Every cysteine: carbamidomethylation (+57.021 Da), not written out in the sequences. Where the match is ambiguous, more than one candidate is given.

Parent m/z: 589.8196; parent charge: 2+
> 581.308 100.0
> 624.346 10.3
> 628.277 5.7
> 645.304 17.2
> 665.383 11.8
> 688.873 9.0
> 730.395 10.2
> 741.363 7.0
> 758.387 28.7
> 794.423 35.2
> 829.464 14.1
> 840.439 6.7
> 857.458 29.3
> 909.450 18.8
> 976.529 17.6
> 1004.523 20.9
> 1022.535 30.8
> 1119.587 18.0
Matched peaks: 665.383 [y5]; 794.423 [y6]; 909.450 [y7]; 1022.535 [y8]; 645.304 [b5]; 758.387 [b6]; 857.458 [b7]; 1004.523 [b8]; 628.277 [b5-NH3]; 741.363 [b6-NH3]; 730.395 [a6]; 829.464 [a7]; 976.529 [a8]; 581.308 [p-NH3²⁺]
Candidate: RLDEMIVFR, firm
Modifications: none; Formula: C52H87N15O14S; Theoretical neutral mass: 1177.6278 Da; Precursor error: -2.6 ppm; Explained intensity: 89%; Backbone bonds with an ion: 8 of 8; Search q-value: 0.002; Observed mass: 1177.625 Da

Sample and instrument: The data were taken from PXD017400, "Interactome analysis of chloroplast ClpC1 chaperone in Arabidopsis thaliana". Origin (species): Arabidopsis thaliana. Experimental condition: material: rosette leaf, StrepTactin affinity eluate. Protein digestion was performed with trypsin. Instrument of acquisition: Q Exactive.